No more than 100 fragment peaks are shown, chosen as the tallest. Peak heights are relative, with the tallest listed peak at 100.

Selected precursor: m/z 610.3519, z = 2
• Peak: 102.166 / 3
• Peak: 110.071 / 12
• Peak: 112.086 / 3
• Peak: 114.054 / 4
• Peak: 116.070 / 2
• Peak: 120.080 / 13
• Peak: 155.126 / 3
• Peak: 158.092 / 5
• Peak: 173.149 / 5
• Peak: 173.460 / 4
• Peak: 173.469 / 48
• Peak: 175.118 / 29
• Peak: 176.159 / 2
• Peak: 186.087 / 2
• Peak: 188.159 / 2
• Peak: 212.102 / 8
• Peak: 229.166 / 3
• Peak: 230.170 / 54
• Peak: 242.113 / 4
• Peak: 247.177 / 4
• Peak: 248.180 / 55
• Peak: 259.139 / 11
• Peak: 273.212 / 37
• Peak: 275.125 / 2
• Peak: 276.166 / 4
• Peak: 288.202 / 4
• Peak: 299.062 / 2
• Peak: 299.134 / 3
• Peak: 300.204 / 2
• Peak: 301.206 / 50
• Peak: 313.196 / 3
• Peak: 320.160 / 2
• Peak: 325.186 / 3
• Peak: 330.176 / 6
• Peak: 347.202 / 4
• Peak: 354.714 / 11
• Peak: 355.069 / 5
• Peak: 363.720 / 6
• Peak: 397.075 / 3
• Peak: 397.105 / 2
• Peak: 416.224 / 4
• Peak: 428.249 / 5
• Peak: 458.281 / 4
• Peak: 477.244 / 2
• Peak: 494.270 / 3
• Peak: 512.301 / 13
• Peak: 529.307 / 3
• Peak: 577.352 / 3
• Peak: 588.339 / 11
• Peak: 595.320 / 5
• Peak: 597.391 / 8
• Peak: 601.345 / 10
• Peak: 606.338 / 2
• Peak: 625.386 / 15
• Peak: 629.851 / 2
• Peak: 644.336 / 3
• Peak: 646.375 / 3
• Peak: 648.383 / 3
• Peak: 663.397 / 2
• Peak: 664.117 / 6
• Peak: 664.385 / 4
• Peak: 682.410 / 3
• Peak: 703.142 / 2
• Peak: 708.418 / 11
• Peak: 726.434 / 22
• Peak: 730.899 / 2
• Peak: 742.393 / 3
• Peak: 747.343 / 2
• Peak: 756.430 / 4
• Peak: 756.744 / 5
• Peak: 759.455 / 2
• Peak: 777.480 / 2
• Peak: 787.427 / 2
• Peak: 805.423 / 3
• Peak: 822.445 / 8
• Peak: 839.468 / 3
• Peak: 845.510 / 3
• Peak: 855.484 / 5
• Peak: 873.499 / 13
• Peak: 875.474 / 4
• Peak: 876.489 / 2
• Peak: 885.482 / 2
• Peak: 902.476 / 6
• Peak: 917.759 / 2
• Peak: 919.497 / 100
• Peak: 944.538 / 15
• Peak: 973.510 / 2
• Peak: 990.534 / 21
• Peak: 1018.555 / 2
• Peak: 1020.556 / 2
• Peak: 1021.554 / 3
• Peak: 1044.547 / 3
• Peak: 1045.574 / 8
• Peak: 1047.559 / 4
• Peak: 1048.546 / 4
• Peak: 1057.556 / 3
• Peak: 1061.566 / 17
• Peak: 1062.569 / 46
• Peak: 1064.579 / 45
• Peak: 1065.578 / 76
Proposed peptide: [+229.1629]-APNITFATR
Conf.: very high
Lower-ranked matches: none
Modified residues: a TMT 6/10/11-plex tag on the N-terminus; Elemental formula: C52[13C]4H91N14[15N]O15; Theoretical neutral mass: 1218.6924 Da; Matched intensity: 46%; Backbone bonds with an ion: 8 of 8; Protein match: Histone transcription regulator 3 homolog (CTHT_0035880, G0S723); Protein positions: 2129-2137
Fragment matches: 112.086 (imm(R-NH3)), 120.080 (imm(F)), 158.092 (y1-NH3), 175.118 (y1), 212.102 (int PN), 230.170 (tag ion), 259.139 (y2-NH3), 273.212 (a1), 276.166 (y2), 301.206 (b1), 320.160 (int TFA), 325.186 (int PNI), 330.176 (y3-NH3), 347.202 (y3), 477.244 (y4-NH3), 494.270 (y4), 512.301 (b3), 595.320 (y5), 597.391 (a4), 601.345 (p-H2O^2), 625.386 (b4), 644.336 (int PNITFA), 726.434 (b5), 805.423 (y7-NH3), 822.445 (y7), 845.510 (a6), 855.484 (b6-H2O), 873.499 (b6), 902.476 (y8-NH3), 919.497 (y8), 944.538 (b7)

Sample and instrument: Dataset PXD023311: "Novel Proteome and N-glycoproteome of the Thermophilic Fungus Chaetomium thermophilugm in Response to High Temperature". Source organism: Thermochaetoides thermophila. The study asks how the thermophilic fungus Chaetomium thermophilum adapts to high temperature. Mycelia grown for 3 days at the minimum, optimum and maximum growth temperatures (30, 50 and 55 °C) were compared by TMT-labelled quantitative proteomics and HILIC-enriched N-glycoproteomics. The sample: strain: CGMCC 3.17990; material: mycelium; medium: CCM medium; time: 3 days growth; temperature: 30, 50 and 55 °C mixed in one TMT set; fraction: 9. The peptides result from digestion with trypsin. Instrument: Q Exactive Plus (fragmentation by HCD).